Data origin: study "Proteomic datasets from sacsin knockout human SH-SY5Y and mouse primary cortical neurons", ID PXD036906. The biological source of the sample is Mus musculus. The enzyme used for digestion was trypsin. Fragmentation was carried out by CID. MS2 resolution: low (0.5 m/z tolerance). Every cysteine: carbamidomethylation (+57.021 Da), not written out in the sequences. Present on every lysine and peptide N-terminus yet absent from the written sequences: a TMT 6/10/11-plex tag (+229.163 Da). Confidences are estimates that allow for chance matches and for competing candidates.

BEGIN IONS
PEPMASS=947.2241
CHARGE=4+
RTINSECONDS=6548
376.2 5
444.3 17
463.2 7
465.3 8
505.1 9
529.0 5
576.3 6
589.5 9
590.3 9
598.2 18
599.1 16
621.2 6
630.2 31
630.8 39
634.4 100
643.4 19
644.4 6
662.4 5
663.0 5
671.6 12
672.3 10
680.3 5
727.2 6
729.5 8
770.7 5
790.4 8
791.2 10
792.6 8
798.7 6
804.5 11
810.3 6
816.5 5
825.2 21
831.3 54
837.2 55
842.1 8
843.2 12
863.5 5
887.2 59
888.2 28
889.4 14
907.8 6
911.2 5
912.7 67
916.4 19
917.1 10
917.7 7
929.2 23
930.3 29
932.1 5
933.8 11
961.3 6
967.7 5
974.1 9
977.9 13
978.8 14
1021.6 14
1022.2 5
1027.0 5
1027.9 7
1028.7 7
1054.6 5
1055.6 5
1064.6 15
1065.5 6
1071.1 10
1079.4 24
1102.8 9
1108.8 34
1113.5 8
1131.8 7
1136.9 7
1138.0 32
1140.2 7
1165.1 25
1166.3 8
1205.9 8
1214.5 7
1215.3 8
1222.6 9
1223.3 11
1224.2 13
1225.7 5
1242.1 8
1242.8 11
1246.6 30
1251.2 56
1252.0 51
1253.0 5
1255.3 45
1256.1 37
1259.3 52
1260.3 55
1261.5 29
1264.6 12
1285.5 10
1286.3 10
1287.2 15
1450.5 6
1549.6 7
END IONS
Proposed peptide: VGLVEDSPSTAGDGDDSPVVSLTVPSTSPPSSSGLSR - very high
Monoisotopic mass: 3784.8693 Da
Share of listed intensity explained: 28%
Bond coverage: 16 of 36
Measured neutral mass: 3784.867 Da
Order not fixed by the main ion series: V1-V4, P8-S9, G14-D15, P18-V24, P25-T27, P30-R37
Matched peaks:
  887.2 y9
  1251.2 y26^2+
  1259.3 y13
  630.2 y13^2+
  888.2 y9 isotope
  1165.1 y24^2+
  1079.4 y22^2+
  929.2 b7 or y19^2+
  916.4 b17^2+
  598.2 b4
  444.3 y9^2+
  1021.6 y21^2+
  977.9 y20^2+
  1286.3 y27^2+
  1285.5 b11
  1222.6 y25^2+
  974.1 y10
  1113.5 b9
  465.3 b7^2+
  842.1 b6
  790.4 y8
  727.2 b5
  911.2 b7-H2O